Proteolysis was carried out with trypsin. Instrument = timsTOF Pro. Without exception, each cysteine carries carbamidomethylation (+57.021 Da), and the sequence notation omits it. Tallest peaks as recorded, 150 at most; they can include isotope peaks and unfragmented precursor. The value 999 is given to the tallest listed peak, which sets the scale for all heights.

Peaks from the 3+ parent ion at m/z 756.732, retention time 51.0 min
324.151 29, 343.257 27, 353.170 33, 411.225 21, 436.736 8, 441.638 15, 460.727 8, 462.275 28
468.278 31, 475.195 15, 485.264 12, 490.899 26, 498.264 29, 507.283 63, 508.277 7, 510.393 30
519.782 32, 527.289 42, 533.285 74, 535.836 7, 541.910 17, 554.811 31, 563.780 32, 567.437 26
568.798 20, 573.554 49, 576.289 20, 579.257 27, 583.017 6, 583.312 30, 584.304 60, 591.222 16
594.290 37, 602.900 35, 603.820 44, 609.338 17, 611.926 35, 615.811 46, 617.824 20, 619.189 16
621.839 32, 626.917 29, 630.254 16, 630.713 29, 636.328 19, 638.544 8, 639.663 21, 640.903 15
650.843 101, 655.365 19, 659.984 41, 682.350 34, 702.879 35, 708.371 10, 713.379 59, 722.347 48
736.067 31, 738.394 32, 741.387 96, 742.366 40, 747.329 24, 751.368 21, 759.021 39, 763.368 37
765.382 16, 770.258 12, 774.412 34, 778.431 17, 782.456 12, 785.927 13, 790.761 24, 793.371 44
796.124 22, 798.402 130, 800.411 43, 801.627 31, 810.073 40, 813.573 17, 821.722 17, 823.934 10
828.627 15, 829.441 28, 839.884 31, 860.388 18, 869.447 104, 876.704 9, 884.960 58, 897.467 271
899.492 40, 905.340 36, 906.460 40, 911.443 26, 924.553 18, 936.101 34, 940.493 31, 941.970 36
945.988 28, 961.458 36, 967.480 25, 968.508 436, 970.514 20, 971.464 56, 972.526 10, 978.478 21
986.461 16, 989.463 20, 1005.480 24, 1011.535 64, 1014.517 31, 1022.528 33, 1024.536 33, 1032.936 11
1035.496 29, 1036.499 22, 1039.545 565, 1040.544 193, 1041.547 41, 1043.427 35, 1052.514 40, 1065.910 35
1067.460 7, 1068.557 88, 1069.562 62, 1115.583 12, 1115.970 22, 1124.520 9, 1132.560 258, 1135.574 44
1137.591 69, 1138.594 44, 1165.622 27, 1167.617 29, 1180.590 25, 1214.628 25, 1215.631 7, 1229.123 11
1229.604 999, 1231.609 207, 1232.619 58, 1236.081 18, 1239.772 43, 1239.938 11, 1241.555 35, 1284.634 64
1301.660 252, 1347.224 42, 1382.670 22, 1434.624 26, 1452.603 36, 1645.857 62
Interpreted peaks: y5 at 594.290 | y6 +Q at 722.347 | y7 +A at 793.371 | y8 +I at 906.460 | y9 +E at 1035.496 | y10 +P at 1132.560 | y11 +P at 1229.604 | y12 2+ +A at 650.843 | b7 at 741.387 | b8 +G at 798.402 | b9 +V at 897.467 | b10 +A at 968.508 | b11 +A at 1039.545 | b12 2+ +P at 568.798 | b15 2+ +PEI at 738.394 | y6-NH3 2+ at 353.170 | y21-NH3 2+ at 1068.557 | b11-NH3 at 1022.528 | b16-NH3 2+ at 765.382 | b17-NH3 2+ at 829.441 | b21-H2O 2+ at 1052.514 | internal PPE at 324.151 | internal AQQM[+15.9949] at 475.195 | internal PPEIAQ at 636.328 | y9 isotope at 1036.499 | b11 isotope at 1040.544 | b11 2nd isotope at 1041.547
Rank 1: DALREGVGVAAPPEIAQQM[+15.9949]TAK, probability 90%
PTMs: oxidation on M19 | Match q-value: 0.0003 | Observed mass: 2267.174 Da | Order taken from the database: D1-V7, Q18-K22